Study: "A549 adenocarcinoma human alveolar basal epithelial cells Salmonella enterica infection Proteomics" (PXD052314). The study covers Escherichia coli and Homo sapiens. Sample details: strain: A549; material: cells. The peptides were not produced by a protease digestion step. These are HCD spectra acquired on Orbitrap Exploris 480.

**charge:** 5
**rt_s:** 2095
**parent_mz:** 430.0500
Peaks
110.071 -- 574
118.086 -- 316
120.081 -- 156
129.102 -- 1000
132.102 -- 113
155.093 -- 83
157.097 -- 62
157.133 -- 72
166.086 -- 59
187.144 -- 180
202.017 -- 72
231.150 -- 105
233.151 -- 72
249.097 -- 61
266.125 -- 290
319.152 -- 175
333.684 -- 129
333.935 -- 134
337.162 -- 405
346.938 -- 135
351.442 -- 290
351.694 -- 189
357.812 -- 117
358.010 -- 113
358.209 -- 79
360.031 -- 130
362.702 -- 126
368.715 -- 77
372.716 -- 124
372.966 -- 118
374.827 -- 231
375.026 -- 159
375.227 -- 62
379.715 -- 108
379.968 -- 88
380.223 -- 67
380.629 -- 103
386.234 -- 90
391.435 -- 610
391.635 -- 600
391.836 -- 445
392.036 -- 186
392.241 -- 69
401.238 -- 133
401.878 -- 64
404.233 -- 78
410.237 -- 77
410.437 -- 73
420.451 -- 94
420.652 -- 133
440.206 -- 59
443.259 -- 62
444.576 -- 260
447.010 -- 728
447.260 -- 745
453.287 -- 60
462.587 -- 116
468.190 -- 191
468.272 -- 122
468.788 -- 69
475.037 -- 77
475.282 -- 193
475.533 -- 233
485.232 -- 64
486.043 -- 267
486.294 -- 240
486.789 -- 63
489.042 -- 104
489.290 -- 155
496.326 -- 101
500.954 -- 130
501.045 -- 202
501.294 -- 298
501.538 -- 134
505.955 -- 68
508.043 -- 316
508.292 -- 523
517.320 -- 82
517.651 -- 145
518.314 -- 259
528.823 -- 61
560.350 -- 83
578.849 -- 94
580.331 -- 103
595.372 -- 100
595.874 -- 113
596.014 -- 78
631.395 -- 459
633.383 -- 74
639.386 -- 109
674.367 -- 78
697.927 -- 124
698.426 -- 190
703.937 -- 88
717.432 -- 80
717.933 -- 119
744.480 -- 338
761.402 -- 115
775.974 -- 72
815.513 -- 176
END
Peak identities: 118.086 (y(1)) | 518.314 (y(4)) | 631.395 (y(5)) | 744.480 (y(6)) | 815.513 (y(7)) | 697.927 (y(12)²⁺) | 775.974 (y(14)²⁺) | 517.651 (y(14)³⁺) | 560.350 (y(15)³⁺) | 266.125 (b(2)) | 337.162 (b(3)) | 401.878 (b(11)³⁺) | 444.576 (b(12)³⁺) | 505.955 (b(14)³⁺) | 633.383 (b(17)³⁺) | 501.294 (y(4)-NH3) | 249.097 (b(2)-NH3) | 319.152 (b(3)-H2O) | 110.071 (imm(H)) | 698.426 (y(12)²⁺ iso1)
Proposed peptides:
1. HQAMKGVGTRHKALIRIMV - near certain, 99%
Theoretical neutral mass: 2145.2139 Da
Error: -0.1 ppm
Backbone bonds with an ion: 12 of 18
Organism: Homo sapiens
Neutral mass: 2145.214 Da
Order not shown by the fragments: H1-Q2, G6-V7, G8-H11, R16-I17